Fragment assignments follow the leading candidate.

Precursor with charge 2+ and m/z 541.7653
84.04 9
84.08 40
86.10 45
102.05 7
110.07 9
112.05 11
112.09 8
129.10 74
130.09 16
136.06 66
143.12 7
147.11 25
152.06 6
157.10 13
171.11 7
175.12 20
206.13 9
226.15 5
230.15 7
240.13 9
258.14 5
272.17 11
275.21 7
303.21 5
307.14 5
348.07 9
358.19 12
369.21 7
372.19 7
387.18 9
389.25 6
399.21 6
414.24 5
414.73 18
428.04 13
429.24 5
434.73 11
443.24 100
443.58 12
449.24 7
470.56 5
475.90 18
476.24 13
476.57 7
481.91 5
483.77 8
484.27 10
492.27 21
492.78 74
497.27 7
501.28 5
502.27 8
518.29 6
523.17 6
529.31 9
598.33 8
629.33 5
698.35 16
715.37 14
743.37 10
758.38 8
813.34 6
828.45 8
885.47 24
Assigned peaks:
y8-98^2+	443.24
p-98^2+	492.78
a2	129.10
imm L/I	86.10
imm K-17	84.08
y1	147.11
y8-98	885.47
y7-98^2+	414.73
y1-17	130.09
y6-98	715.37
b2	157.10
y6-98^2+	358.19
imm E-18	84.04
y7-98	828.45
y2	275.21
internal GI-28	143.12
internal ENK	372.19
internal GI	171.11
imm E	102.05
y3	389.25
y6	813.34
y4	518.29
Suggested sequence: VGIS[Phospho]QENKK
Probability: 99%
Competing matches: none found
PTMs: phosphorylation on S4
Error: -0.8 ppm
Bonds covered: 6 of 8
Observed mass: 1081.516 Da

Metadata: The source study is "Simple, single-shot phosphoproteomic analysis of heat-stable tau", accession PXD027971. Species in the dataset: Macaca mulatta and Rattus norvegicus. Sample details: material: dorsolateral prefrontal cortex; time: 25.3 years of age; age group: aged; extract: heat-stable fraction, TiO2 phosphopeptide enrichment. enzyme=trypsin. The instrument in this experiment was Q Exactive.